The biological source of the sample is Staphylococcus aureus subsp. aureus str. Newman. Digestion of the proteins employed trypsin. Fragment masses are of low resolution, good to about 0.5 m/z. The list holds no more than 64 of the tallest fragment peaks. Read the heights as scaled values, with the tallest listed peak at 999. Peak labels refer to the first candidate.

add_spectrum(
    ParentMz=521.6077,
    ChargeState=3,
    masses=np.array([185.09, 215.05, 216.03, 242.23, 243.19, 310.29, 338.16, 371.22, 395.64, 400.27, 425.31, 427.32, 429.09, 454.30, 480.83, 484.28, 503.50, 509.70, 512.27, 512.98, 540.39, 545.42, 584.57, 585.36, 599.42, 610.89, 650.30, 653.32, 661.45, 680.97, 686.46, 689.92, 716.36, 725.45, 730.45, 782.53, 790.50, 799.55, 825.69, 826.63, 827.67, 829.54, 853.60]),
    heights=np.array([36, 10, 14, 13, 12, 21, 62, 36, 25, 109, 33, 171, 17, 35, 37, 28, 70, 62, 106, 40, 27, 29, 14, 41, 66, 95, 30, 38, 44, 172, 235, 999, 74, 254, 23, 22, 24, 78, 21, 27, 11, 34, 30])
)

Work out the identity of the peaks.
310.29 [y5 2+], 790.50 [y7], 395.64 [y7 2+], 480.83 [y9 2+], 545.42 [y10 2+], 610.89 [y11 2+], 661.45 [y12 2+], 689.92 [y13 2+], 725.45 [y14 2+], 185.09 [b2], 242.23 [b3], 680.97 [y13-H2O 2+], 585.36 [b6-H2O]

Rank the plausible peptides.
1. LAGTMEGLNGDVIHK[Label:13C(6)15N(2)]	99%

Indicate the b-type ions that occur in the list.
b2 and b3.

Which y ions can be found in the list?
y5, y7, y9, y10, y11, y12, y13 and y14.

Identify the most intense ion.
m/z 689.92 represents y13 2+, namely the last 13 residues (GTMEGLNGDVIHK), charge 2+.